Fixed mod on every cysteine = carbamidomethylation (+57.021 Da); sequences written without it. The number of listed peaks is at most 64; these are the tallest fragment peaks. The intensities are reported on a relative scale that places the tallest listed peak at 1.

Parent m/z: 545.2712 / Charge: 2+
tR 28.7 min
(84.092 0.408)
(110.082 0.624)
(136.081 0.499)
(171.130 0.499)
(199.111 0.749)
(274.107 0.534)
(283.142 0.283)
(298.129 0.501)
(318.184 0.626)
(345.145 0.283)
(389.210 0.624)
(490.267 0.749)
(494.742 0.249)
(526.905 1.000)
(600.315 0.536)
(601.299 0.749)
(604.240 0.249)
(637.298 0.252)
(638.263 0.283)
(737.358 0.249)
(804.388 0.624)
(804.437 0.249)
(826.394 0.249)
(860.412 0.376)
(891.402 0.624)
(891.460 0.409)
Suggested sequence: TPSWQTAGGGK
Assignment confidence: 99%
PTMs: none; Theoretical neutral mass: 1088.5251 Da; Error: +2.5 ppm
Fragment assignments: 199.111 -> b2; 318.184 -> y4; 389.210 -> y5; 490.267 -> y6; 494.742 -> y10²⁺; 600.315 -> y7-H2O; 601.299 -> y7-NH3; 804.388 -> y8; 891.460 -> y9

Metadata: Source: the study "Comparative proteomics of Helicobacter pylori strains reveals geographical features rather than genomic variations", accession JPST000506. Sample details: organism: Helicobacter pylori. Peptides were generated by digestion with trypsin.